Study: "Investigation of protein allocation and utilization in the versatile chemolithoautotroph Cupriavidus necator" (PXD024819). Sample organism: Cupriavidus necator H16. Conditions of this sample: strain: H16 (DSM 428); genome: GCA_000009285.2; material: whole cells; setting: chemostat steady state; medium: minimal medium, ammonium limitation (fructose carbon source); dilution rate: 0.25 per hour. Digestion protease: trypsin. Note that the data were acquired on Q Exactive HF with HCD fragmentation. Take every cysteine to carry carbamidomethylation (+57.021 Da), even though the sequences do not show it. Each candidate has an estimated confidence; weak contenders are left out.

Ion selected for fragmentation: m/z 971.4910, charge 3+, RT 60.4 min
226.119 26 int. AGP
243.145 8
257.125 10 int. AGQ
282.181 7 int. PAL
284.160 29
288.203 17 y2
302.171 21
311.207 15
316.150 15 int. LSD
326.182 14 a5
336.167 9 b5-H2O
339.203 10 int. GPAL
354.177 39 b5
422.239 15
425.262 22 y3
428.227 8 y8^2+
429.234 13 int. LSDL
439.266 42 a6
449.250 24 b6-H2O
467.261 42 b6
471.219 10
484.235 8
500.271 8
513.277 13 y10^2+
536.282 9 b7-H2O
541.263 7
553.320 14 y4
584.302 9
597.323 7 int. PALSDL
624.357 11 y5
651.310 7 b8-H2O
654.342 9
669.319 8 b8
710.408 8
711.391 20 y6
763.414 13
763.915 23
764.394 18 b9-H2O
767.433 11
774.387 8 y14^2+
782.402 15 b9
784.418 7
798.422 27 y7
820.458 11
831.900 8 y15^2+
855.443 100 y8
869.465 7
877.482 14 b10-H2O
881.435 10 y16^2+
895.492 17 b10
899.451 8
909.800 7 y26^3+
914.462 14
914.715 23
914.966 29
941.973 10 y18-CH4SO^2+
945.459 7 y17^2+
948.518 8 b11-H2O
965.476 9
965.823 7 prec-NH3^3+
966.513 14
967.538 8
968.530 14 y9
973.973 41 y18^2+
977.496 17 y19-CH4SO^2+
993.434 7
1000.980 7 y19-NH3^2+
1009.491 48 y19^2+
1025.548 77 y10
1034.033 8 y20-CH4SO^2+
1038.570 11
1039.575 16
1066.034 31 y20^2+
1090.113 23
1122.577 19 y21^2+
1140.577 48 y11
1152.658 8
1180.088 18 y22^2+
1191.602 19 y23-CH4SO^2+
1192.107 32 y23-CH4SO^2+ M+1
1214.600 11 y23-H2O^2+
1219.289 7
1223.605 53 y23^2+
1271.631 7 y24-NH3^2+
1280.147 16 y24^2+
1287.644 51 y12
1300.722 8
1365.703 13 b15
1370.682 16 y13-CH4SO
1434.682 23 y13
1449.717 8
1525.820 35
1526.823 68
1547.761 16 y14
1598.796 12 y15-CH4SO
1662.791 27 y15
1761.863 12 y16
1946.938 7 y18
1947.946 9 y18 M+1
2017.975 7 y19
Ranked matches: {"GAGPALSDLIAGQVDLM[Oxidation]FDGLGSSAQHIR": "99%"}
Mass error: +0.5 ppm
Matched intensity: 72%
Cleavages seen: 24 of 28
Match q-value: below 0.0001
Protein match: Probable extra-cytoplasmic solute receptor (H16_A2980, Q0K7G5)
Location: 200-228
Species: Cupriavidus necator
Measured neutral mass: 2911.451 Da